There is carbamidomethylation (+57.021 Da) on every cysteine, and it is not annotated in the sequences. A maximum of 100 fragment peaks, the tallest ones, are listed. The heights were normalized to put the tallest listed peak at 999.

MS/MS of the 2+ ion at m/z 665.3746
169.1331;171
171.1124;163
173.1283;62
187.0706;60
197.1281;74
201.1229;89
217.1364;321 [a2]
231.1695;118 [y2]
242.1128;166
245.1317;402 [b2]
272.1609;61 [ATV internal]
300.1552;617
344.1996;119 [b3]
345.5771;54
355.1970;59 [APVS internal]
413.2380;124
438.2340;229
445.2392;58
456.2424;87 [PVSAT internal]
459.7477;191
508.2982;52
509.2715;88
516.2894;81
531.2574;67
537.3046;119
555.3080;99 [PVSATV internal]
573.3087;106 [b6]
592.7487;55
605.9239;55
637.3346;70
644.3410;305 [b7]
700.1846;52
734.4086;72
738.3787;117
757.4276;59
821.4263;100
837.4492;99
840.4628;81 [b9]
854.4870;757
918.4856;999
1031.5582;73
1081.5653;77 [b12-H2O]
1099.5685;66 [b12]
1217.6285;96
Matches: {"LMVTGAAPVSATVL": 0.99}
PTMs: none | Molecular formula: C59H104N14O18S | Theoretical neutral mass: 1328.7374 Da | Precursor mass error: -2.0 ppm | Intensity explained: 27% | Protein's organism: Homo sapiens | Observed mass: 1328.735 Da

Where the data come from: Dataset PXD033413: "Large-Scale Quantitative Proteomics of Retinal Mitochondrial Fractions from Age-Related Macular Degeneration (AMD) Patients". Biological source: Homo sapiens. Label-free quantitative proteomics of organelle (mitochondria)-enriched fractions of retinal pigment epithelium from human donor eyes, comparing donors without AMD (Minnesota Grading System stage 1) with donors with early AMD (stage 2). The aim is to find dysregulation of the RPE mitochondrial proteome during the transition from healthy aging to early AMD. The sample: material: retinal pigment epithelium, organelle-enriched fraction; clinical group: early AMD (Minnesota Grading System stage 2). The protein sample was treated with trypsin for digestion. Instrument for these spectra: Orbitrap Fusion Lumos.